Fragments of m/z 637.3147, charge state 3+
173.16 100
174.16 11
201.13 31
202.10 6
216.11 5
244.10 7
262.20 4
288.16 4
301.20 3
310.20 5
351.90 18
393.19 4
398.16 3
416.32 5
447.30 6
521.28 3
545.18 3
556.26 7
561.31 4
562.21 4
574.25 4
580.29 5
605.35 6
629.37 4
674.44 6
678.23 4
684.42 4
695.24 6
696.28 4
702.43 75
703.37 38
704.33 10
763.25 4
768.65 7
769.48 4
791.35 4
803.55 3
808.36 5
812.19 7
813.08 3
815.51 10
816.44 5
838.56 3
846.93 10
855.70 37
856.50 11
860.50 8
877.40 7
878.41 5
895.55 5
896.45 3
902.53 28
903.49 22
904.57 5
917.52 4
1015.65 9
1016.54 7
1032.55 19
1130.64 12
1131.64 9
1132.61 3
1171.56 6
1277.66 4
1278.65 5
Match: SLSSGSNFDISLPGTHYK
Conf.: confident, 99%
PTMs: none | Molecular formula: C84H128N22O29 | Calculated monoisotopic mass: 1908.9218 Da | Precursor mass error: +0.3 ppm | Intensity explained: 64% | Bond coverage: 11 of 17 | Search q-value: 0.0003 | Order not fixed by the main ion series: S1-L2, G5-N7, P13-T15, Y17-K18
Fragment annotation: 310.20 -> y2 | 447.30 -> y3 | 702.43 -> y6 | 351.90 -> y6^2 | 815.51 -> y7 | 902.53 -> y8 | 1015.65 -> y9 | 1130.64 -> y10 | 1277.66 -> y11 | 768.65 -> y14^2 | 812.19 -> y15^2 | 855.70 -> y16^2 | 201.13 -> b2 | 288.16 -> b3 | 895.55 -> b9 | 684.42 -> y6-H2O | 877.40 -> b9-H2O | 173.16 -> a2 | 703.37 -> y6 isotope | 816.44 -> y7 isotope | 896.45 -> b9 isotope | 1016.54 -> y9 isotope | 1131.64 -> y10 isotope

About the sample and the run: Experimental condition: organism: Ruminiclostridium cellulolyticum + Desulfovibrio vulgaris + Methanospirillum hungatei + Methanosaeta concilii; strain: H10 + Hildenborough + JF-1 + GP6; material: cells (quad-culture cell pellet); medium: modified VM medium with 10 g/L cellulose. Protein cleavage by trypsin. Fragmentation: HCD; instrument: LTQ Orbitrap Elite. Low-resolution MS/MS; allow 0.5 m/z on fragment masses.